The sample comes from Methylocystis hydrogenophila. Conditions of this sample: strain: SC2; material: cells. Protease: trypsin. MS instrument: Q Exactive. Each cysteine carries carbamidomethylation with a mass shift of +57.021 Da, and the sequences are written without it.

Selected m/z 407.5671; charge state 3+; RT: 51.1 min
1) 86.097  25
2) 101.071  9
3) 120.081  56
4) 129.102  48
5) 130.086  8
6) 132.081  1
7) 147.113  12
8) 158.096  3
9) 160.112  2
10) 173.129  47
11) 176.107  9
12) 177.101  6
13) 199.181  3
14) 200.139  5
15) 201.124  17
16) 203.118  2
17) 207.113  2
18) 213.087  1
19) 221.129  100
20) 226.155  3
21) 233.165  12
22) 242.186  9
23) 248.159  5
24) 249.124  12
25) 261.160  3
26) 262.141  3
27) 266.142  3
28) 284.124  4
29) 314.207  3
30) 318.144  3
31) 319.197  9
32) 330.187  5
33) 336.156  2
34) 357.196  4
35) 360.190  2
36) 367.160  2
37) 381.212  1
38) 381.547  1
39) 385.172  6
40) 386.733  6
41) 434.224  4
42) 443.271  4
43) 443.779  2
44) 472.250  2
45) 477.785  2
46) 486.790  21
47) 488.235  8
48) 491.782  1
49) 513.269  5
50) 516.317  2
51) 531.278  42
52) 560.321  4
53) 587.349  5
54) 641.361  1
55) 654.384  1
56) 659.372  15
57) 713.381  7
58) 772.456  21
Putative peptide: TFSIIKPDATK
Assignment confidence: 50%
Other possibilities: TFSILKPDATK [50%]
The sequence fits with Ile and with Leu.
Annotated peaks for the leading candidate: L/I immonium 86.097; F immonium 120.081; y1-H2O 129.102; y1-NH3 130.086; y1 147.113; SI-CO internal 173.129; SI internal 201.124; PD internal 213.087; a2 221.129; KP internal 226.155; IK internal 242.186; y2 248.159; b2 249.124; y5²⁺ 266.142; PDA internal 284.124; SII internal 314.207; b3-H2O 318.144; y3 319.197; y6²⁺ 330.187; b3 336.156; PDAT internal 385.172; y7²⁺ 386.733; y4 434.224; y8²⁺ 443.271; y9-H2O²⁺ 477.785; y9²⁺ 486.790; y5-H2O 513.269; y5 531.278; y10²⁺ 560.321; y6-H2O 641.361; y6 659.372; y7 772.456